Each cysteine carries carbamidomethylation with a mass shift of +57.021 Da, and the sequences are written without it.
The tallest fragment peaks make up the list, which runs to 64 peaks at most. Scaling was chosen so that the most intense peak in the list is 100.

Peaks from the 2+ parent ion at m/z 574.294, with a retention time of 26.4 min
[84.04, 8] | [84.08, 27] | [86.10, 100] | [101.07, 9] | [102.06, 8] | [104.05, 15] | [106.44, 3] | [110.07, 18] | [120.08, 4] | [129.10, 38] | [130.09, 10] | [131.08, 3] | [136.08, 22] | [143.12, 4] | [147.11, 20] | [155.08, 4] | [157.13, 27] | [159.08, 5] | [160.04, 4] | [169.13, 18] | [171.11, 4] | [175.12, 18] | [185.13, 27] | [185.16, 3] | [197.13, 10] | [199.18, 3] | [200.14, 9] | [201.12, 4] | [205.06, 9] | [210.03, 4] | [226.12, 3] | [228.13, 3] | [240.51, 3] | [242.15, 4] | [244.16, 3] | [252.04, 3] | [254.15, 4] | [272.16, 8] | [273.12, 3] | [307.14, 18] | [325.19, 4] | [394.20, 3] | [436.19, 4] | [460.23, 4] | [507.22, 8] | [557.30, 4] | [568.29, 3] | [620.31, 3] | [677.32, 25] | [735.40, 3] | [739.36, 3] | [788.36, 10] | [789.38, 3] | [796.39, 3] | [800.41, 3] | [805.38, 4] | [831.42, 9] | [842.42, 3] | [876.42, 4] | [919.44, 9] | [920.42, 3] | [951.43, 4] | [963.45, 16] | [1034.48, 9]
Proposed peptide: IASAQGLAECK
Certainty: very strong, 99%
Mods: only the fixed ones
Molecular formula: C47H82N14O17S
Cleavages seen: 10 of 10
Stretches of unproven order: none
Fragment annotation: y1+ = 147.11; y2+ = 307.14; y3+ = 436.19; y4+ = 507.22; y5+ = 620.31; y6+ = 677.32; y7+ = 805.38; y8+ = 876.42; y9+ = 963.45; y10+ = 1034.48; b2+ = 185.13; b3+ = 272.16; y1-H2O+ = 129.10; y1-NH3+ = 130.09; y7-NH3+ = 788.36; y7-H2O++ = 394.20; b3-H2O+ = 254.15; b4-H2O+ = 325.19; a2+ = 157.13; a3+ = 244.16; internal AS-CO = 131.08; internal GL-CO = 143.12; internal AS = 159.08; internal GL = 171.11; internal GLA = 242.15; imm(E-H2O) = 84.04; imm(K-NH3) = 84.08; imm(L/I) = 86.10; imm(Q) = 101.07; imm(E) = 102.06

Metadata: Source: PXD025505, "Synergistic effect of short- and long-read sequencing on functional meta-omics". Conditions of this sample: organism: human gut metagenome; material: feces; clinical group: healthy; extract: protein fraction from sequential DNA/RNA/protein extraction, in-gel tryptic digest. Protease for the digest: trypsin. The peptides were measured on Q Exactive HF.